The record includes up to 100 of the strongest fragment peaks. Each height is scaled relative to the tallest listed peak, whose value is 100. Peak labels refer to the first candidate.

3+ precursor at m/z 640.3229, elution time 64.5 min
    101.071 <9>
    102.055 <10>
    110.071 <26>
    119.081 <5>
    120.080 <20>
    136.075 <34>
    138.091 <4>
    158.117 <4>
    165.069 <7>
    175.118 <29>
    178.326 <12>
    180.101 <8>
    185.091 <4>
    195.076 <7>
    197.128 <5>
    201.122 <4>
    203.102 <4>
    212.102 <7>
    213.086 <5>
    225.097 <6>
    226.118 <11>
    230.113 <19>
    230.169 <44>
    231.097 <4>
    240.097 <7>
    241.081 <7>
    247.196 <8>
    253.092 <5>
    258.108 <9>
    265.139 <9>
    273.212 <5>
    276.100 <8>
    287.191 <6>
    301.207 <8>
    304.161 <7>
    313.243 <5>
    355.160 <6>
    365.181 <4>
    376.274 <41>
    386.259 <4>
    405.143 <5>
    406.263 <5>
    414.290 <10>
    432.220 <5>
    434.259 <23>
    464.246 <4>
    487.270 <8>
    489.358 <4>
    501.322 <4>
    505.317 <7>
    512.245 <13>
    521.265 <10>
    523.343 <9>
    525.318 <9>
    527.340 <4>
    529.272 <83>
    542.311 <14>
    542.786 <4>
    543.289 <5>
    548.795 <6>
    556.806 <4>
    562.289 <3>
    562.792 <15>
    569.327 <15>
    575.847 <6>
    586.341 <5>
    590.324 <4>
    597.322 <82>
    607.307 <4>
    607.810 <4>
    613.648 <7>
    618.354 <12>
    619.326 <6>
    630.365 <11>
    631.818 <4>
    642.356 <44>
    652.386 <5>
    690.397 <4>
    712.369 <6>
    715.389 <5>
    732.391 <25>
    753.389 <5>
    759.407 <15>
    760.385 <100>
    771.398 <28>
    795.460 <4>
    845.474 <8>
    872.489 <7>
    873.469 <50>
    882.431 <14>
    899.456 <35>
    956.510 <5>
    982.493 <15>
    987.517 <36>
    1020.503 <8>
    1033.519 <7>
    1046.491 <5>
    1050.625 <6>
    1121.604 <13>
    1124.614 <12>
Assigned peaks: b4+ 760.39, y4+ 529.27, b3+ 597.32, b5+ 873.47, intact tag 230.17, y5+ 642.36, y7+ 899.46, immonium Y 136.08, y1+ 175.12, y6+ 771.40, a4+ 732.39, b2+ 434.26, immonium F 120.08, int. QE-CO 230.11, y8-CH4SO+ 982.49, a3+ 569.33, y7-NH3+ 882.43, y4-NH3+ 512.25, int. PQ 226.12, immonium E 102.06, immonium Q 101.07, y4++ 265.14, int. QE 258.11, b6+ 1020.50, a5+ 845.47, int. M(+15.99)Q 276.10, y2+ 304.16, int. QE-H2O 240.10, b1+ 287.19, int. PQE 355.16, int. M(+15.99)QE 405.14, y3+ 432.22, y6-H2O+ 753.39, b6-CH4SO+ 956.51, y8+ 1046.49, a2+ 406.26
Likeliest peptide: (+229.16)-GFYYLM(+15.99)QELPQER [99%]
PTMs: a TMT 6/10/11-plex tag on the N-terminus and oxidation on M6
Elemental formula: C85[13C]4H132N19[15N]O25S
Theoretical neutral mass: 1917.9498 Da
Precursor mass error: -1.5 ppm
Bonds covered: 12 of 12
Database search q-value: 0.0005
Protein: Long-chain specific acyl-CoA dehydrogenase, mitochondrial (Acadl, P51174)
Location: 280-292
Species: Mus musculus
Observed mass: 1917.947 Da
Order not fixed by the main ion series: none

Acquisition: The sample material stems from Mus musculus. Sample details: strain: C57BL/6J; material: quadriceps muscle; extract: TiO2 phosphopeptide enrichment (acetyl-lysine flow-through); sex: female; mixed groups: young, aged, aged + Corylin, pooled reference. The digestion used trypsin. Instrument of acquisition: Orbitrap Fusion Lumos.